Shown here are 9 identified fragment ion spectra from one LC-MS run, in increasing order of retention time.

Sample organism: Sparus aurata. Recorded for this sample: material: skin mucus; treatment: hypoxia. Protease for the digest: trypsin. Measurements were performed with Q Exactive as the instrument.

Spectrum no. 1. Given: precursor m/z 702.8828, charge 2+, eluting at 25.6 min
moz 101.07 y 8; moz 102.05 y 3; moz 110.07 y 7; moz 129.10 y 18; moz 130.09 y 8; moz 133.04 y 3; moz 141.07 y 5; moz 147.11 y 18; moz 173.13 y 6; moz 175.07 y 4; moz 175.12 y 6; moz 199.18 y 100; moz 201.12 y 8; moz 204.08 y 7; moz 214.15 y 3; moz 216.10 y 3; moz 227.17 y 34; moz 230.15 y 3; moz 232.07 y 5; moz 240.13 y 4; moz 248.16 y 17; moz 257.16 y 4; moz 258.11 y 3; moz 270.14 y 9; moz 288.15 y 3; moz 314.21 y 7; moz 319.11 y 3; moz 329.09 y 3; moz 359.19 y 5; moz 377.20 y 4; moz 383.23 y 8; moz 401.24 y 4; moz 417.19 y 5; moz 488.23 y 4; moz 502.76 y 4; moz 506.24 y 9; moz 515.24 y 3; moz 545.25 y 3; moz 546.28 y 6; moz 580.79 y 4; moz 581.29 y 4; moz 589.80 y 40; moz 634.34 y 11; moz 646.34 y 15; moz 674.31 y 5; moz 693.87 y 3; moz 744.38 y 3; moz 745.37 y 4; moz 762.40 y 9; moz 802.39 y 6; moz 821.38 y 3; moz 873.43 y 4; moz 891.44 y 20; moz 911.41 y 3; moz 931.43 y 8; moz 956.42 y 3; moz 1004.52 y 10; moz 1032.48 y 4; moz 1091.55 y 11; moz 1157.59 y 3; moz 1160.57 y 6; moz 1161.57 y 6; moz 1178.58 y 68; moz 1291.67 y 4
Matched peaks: 147.11 (y1); 248.16 (y2); 377.20 (y3); 506.24 (y4); 634.34 (y5); 762.40 (y6); 891.44 (y7); 1004.52 (y8); 502.76 (y8^2); 1091.55 (y9); 546.28 (y9^2); 1178.58 (y10); 589.80 (y10^2); 1291.67 (y11); 646.34 (y11^2); 227.17 (b2); 314.21 (b3); 401.24 (b4); 1157.59 (b10); 129.10 (y1-18); 130.09 (y1-17); 230.15 (y2-18); 359.19 (y3-18); 488.23 (y4-18); 744.38 (y6-18); 745.37 (y6-17); 873.43 (y7-18); 1160.57 (y10-18); 1161.57 (y10-17); 580.79 (y10-18^2); 383.23 (b4-18); 199.18 (a2); 693.87 (prec-18^2); 173.13 (internal IS-28); 175.07 (internal SS); 201.12 (internal IS); 257.16 (internal QK); 258.11 (internal EQ); 270.14 (internal ISS-18); 288.15 (internal ISS); 417.19 (internal SSLE); 515.24 (internal EQKE); 101.07 (immonium Q); 102.05 (immonium E); 581.29 (y10-18^2+i)
Sequence: IISSLEQKEETK
How sure: very high
Chemical formula: C60H105N15O23 | Backbone bonds with an ion: 11 of 11

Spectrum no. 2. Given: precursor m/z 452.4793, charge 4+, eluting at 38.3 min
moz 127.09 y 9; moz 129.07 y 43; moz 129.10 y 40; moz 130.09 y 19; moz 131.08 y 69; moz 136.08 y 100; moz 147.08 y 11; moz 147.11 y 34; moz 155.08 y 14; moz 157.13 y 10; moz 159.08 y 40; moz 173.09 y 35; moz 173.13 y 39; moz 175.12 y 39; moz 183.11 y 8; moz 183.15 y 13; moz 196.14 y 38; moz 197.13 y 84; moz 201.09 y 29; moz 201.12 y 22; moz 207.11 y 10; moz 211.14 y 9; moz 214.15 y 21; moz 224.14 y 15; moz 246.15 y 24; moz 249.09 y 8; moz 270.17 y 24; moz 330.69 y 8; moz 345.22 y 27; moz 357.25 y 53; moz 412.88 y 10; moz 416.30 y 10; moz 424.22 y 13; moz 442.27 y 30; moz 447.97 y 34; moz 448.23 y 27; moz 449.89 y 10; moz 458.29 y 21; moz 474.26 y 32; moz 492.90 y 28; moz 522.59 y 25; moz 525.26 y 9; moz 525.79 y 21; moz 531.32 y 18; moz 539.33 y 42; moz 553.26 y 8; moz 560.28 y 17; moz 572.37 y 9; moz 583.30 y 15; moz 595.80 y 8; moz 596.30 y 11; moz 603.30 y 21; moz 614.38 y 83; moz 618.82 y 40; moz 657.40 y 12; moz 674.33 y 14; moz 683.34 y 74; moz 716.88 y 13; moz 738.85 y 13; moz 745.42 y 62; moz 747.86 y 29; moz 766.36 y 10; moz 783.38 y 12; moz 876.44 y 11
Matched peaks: 175.12 (y1); 246.15 (y2); 345.22 (y3); 474.26 (y4); 603.30 (y5); 766.36 (y6); 525.79 (y8^2); 583.30 (y9^2); 618.82 (y10^2); 412.88 (y10^3); 683.34 (y11^2); 747.86 (y12^2); 783.38 (y13^2); 522.59 (y13^3); 560.28 (y14^3); 674.33 (y11-18^2); 738.85 (y12-18^2); 224.14 (b2-18); 424.22 (b4-18); 553.26 (b5-18); 214.15 (a2); 447.97 (prec-18^4); 136.08 (immonium Y); 448.23 (prec-18^4+i)
Sequence: QIAEEADRKYEEVAR
How sure: very high
Chemical formula: C76H123N23O28 | Backbone bonds with an ion: 13 of 14

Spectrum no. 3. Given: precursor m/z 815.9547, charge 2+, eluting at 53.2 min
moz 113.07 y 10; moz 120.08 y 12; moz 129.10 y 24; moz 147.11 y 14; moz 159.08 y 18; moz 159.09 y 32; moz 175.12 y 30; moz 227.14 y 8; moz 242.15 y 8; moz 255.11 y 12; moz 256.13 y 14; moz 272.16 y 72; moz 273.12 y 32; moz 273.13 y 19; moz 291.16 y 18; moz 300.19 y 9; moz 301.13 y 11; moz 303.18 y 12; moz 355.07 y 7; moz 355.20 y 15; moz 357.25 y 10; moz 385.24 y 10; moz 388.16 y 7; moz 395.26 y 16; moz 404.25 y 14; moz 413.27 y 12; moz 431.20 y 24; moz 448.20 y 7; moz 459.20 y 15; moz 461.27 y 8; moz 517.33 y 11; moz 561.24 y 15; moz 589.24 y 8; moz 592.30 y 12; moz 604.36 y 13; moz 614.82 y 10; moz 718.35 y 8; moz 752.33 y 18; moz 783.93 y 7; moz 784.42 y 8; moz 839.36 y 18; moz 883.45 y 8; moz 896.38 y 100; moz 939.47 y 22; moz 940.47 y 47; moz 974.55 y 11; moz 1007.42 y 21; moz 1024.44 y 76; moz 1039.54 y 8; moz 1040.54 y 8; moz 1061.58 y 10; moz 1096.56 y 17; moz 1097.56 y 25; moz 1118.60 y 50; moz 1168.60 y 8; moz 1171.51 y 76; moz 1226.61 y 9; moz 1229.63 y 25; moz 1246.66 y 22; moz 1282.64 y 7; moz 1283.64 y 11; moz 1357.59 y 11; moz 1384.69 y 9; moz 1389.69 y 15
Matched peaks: 147.11 (y1); 517.33 (y4); 974.55 (y9); 1061.58 (y10); 1118.60 (y11); 1246.66 (y12); 159.08 (b2); 272.16 (b3); 385.24 (b4); 129.10 (y1-18); 1229.63 (y12-17); 614.82 (y12-18^2); 1096.56 (b12-18); 357.25 (a4)
Sequence: TGLIQGSGTAEVELKK
How sure: very high
Chemical formula: C70H123N19O25 | Backbone bonds with an ion: 8 of 15
Another precursor seems to contribute: ASNWFQGSC[Carbamidomethyl]STTQR, 2+, precursor 815.36. Ions: 175.12 (y1); 273.12 (b3); 303.18 (y2); 459.20 (b4); 592.30 (y5); 752.33 (y6); 839.36 (y7); 896.38 (y8); 1024.44 (y9); 1171.51 (y10); 1357.59 (y11)

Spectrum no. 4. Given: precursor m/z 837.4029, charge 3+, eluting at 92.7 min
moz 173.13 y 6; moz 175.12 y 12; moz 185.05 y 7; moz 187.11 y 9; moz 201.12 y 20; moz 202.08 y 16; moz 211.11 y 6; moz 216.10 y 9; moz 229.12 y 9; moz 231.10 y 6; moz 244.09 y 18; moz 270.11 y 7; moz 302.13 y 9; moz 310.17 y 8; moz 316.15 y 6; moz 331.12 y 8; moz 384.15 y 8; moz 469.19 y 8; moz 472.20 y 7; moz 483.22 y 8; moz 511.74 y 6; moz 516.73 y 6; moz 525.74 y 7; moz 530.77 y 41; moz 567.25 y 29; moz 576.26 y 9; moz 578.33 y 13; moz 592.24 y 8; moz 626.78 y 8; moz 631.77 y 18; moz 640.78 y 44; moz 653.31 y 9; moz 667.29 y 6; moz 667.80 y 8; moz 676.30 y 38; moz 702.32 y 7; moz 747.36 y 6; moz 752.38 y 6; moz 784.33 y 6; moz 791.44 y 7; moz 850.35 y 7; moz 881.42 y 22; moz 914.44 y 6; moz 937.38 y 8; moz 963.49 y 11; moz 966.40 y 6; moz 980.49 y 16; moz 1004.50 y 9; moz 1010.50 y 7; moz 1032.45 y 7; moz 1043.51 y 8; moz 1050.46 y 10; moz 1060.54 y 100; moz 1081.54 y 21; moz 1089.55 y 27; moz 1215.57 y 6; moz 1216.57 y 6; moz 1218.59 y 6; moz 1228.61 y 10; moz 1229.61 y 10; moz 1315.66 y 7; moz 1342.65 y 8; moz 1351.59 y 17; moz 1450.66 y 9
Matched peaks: 578.33 (y5); 791.44 (y7); 963.49 (y9); 1060.54 (y10); 530.77 (y10^2); 187.11 (b2); 316.15 (b3); 850.35 (b7); 937.38 (b8); 469.19 (b8^2); 1050.46 (b9); 525.74 (b9^2); 576.26 (b10^2); 640.78 (b11^2); 1351.59 (b12); 676.30 (b12^2); 1450.66 (b13); 1043.51 (y10-17); 1342.65 (y13-17); 1032.45 (b9-18); 516.73 (b9-18^2); 567.25 (b10-18^2); 631.77 (b11-18^2); 667.29 (b12-18^2); 173.13 (internal SL-28); 201.12 (internal SL); 211.11 (internal VE-18); 229.12 (internal VE); 231.10 (internal TE); 270.11 (internal PGD); 302.13 (internal TEA); 384.15 (internal PGDN); 483.22 (internal PGDNV); 667.80 (b12-18^2+i)
Sequence: SVEMHHESLTEAVPGDNVGFNIK
How sure: very high
Chemical formula: C108H168N30O37S | Backbone bonds with an ion: 12 of 22

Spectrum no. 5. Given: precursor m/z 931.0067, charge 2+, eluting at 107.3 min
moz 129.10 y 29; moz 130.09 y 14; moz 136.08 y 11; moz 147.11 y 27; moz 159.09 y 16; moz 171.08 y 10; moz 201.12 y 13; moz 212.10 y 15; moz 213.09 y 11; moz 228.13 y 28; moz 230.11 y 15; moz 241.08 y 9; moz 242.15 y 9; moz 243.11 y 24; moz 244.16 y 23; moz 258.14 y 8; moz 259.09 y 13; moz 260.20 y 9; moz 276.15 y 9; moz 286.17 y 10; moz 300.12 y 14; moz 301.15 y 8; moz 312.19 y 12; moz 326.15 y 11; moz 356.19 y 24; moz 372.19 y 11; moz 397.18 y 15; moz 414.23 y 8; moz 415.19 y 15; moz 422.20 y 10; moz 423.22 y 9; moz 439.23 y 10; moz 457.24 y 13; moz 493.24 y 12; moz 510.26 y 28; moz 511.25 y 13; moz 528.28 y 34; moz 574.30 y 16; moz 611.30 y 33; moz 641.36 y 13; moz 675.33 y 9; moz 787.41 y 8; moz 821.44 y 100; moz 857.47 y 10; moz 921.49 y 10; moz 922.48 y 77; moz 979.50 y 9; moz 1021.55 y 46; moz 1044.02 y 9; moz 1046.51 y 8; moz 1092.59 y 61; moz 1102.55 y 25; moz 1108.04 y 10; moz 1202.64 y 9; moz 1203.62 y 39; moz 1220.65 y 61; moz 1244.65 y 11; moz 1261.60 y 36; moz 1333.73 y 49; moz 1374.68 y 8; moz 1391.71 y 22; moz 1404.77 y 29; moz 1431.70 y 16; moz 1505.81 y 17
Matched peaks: 147.11 (y1); 276.15 (y2); 423.22 (y3); 611.30 (y5); 821.44 (y7); 922.48 (y8); 1021.55 (y9); 1092.59 (y10); 1220.65 (y11); 1333.73 (y12); 1404.77 (y13); 1505.81 (y14); 228.13 (b2); 356.19 (b3); 457.24 (b4); 528.28 (b5); 641.36 (b6); 129.10 (y1-18); 130.09 (y1-17); 258.14 (y2-18); 1202.64 (y11-18); 1203.62 (y11-17); 439.23 (b4-18); 511.25 (b5-17); 201.12 (internal VT); 212.10 (internal QT-18); 230.11 (internal QT); 242.15 (internal IQ); 243.11 (internal NQ); 286.17 (internal TAI); 301.15 (internal QTA); 312.19 (internal TPI); 414.23 (internal QTAI); 415.19 (internal NQTA); 675.33 (internal PITSFE)
Sequence: LNQTAIQAVTPITSFEK
How sure: very high
Chemical formula: C83H137N21O27 | Backbone bonds with an ion: 13 of 16
Another precursor seems to contribute: GTSWGLGGTC[Carbamidomethyl]VNVGC[Carbamidomethyl]IPK, 2+, precursor 931.94. Ions: 244.16 (y2); 574.30 (y5); 787.41 (y7); 1046.51 (y9); 1261.60 (y12); 1374.68 (y13); 1431.70 (y14)

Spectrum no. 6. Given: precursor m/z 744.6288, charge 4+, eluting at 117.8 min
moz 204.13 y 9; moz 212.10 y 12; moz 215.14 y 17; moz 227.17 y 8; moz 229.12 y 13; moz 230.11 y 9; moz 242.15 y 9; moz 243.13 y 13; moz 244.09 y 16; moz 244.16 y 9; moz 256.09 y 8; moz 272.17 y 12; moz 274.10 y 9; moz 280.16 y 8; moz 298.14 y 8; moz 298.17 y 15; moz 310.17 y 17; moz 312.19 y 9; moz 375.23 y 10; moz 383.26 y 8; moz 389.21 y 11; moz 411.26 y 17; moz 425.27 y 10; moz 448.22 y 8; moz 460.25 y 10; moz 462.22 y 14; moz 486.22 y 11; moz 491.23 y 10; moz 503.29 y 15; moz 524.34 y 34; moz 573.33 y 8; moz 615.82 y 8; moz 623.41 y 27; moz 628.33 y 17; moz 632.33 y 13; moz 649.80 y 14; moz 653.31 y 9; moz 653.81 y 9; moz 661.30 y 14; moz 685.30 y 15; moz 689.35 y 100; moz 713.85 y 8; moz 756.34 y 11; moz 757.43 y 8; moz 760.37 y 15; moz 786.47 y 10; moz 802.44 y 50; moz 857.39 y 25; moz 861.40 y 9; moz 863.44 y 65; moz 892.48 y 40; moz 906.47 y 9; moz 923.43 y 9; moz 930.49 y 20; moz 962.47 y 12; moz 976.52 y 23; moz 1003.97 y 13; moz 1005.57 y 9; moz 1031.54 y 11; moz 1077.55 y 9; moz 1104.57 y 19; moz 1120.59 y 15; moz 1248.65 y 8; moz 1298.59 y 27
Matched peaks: 244.16 (y2); 491.23 (y4); 685.30 (y6); 756.34 (y7); 857.39 (y8); 1298.59 (y12); 649.80 (y12^2); 713.85 (y13^2); 661.30 (b6); 760.37 (b7); 923.43 (b8); 462.22 (b8^2); 653.31 (b12-18^2); 653.81 (b12-18^2+i)
Sequence: ALSDHHVYLEGTLLKPNMVTAGHSC[Carbamidomethyl]PK
How sure: high
Chemical formula: C130H207N37O39S2 | Backbone bonds with an ion: 10 of 26
Another precursor seems to contribute: VPTLIVYGDQDTQLGEQSLR, 3+, precursor 744.72. Ions: 298.17 (b3); 375.23 (y3); 411.26 (b4); 503.29 (y4); 524.34 (b5); 623.41 (b6); 632.33 (y5); 689.35 (y6); 786.47 (b7); 802.44 (y7); 930.49 (y8); 1031.54 (y9)

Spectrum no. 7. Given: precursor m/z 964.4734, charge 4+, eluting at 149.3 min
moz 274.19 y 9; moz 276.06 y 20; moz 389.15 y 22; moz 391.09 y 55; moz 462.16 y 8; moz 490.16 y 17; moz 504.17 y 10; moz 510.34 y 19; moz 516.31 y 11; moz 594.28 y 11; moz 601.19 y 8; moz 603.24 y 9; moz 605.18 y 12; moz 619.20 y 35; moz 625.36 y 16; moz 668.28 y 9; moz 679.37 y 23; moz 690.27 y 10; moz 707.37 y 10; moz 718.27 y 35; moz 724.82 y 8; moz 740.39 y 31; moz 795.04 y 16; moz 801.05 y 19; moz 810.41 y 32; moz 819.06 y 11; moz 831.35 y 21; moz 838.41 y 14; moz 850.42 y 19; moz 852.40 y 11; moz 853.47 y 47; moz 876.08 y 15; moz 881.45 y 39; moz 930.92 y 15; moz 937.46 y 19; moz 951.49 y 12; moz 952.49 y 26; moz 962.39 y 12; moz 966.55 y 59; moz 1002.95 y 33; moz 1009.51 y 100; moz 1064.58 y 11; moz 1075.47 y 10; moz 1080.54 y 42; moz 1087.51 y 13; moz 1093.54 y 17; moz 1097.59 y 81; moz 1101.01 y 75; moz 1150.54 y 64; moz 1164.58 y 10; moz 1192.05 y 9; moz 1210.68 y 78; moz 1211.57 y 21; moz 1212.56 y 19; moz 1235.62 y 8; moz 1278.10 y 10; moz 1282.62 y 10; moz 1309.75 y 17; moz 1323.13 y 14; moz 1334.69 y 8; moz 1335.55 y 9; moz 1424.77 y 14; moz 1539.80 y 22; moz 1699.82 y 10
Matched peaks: 274.19 (y2); 516.31 (y4); 679.37 (y5); 810.41 (y6); 881.45 (y7); 952.49 (y8); 1009.51 (y9); 1080.54 (y10); 1211.57 (y11); 1282.62 (y12); 930.92 (b16^2); 1002.95 (b18^2); 1101.01 (b20^2); 1150.54 (b21^2); 801.05 (b22^3); 1192.05 (b22-18^2); 1278.10 (b24-18^2)
Sequence: IQDEDRESQFGYVHGVSGPVVTATAMAGAAMYELVR
How sure: high
Chemical formula: C167H260N46O55S2 | Backbone bonds with an ion: 15 of 35

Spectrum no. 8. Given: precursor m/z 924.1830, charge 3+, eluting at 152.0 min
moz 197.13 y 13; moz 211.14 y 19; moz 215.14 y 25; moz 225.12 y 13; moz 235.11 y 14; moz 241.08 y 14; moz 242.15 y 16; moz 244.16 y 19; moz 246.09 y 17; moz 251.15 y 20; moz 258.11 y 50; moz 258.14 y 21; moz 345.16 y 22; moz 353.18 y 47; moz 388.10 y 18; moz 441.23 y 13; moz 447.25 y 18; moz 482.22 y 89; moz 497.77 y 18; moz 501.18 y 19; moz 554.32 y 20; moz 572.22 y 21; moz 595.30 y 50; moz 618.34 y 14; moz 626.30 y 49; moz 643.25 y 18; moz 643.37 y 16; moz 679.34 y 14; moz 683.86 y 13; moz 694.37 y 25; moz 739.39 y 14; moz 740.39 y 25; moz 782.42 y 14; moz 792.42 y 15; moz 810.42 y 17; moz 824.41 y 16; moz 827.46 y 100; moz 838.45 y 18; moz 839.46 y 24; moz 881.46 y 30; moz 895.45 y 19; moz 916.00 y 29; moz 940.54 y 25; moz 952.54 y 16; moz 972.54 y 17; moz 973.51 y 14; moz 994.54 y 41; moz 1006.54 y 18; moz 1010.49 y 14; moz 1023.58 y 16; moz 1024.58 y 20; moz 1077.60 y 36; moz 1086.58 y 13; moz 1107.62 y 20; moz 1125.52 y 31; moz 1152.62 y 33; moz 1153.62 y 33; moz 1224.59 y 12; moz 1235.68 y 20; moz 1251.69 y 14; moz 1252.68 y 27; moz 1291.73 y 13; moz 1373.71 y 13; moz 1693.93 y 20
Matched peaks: 447.25 (y4); 643.37 (y6); 827.46 (y8); 940.54 (y9); 1077.60 (y10); 1291.73 (y12); 810.42 (b7); 881.46 (b8); 441.23 (b8^2); 994.54 (b9); 497.77 (b9^2); 1107.62 (b10); 554.32 (b10^2); 1235.68 (b11); 618.34 (b11^2); 683.86 (b12^2); 1693.93 (b15); 916.00 (b16^2); 972.54 (b17^2); 258.14 (y2-17); 782.42 (b14-17^2); 258.11 (internal AGE)
Sequence: RWLPAGEALLQMITIHLPSPVTAQK
How sure: very high
Chemical formula: C127H208N34O33S | Backbone bonds with an ion: 12 of 24

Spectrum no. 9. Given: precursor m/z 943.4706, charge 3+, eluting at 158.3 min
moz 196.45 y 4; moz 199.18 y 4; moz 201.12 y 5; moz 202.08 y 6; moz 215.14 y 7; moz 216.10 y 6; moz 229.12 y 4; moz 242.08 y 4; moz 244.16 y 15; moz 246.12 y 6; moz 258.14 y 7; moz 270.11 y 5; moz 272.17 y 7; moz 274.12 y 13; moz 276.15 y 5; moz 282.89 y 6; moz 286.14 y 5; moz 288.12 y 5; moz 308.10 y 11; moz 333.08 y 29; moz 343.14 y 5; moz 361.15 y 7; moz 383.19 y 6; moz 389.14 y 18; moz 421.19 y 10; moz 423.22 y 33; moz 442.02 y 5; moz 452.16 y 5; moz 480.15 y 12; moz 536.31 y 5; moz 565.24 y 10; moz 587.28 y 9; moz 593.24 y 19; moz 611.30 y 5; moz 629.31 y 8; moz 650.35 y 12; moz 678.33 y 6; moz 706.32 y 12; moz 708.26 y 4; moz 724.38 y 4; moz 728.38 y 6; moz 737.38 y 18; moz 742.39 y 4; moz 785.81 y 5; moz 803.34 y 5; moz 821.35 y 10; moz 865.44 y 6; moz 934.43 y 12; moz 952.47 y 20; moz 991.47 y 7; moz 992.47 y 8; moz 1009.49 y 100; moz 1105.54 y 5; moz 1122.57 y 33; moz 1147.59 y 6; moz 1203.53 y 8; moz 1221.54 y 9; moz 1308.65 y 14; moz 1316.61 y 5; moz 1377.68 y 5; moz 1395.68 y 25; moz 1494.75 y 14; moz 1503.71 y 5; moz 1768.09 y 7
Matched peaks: 276.15 (y2); 423.22 (y3); 536.31 (y4); 650.35 (y5); 737.38 (y6); 865.44 (y7); 952.47 (y8); 1009.49 (y9); 1122.57 (y10); 1308.65 (y11); 1395.68 (y12); 1494.75 (y13); 333.08 (b3); 480.15 (b4); 593.24 (b5); 706.32 (b6); 821.35 (b7); 934.43 (b8); 1221.54 (b11); 258.14 (y2-18); 992.47 (y9-17); 1105.54 (y10-17); 1377.68 (y12-18); 803.34 (b7-18); 1203.53 (b11-18); 1316.61 (b12-18); 452.16 (a4); 565.24 (a5); 201.12 (internal LD-28); 202.08 (internal SN); 215.14 (internal TI); 216.10 (internal SQ); 229.12 (internal LD); 246.12 (internal SW-28); 270.11 (internal GET-18); 274.12 (internal SW); 286.14 (internal DLG); 288.12 (internal GET); 308.10 (internal C[Carbamidomethyl]F); 421.19 (internal C[Carbamidomethyl]FI)
Sequence: GDC[Carbamidomethyl]FILDLGETIVSWIGSQSNIFEK
How sure: high
Chemical formula: C127H194N30O41S | Backbone bonds with an ion: 19 of 24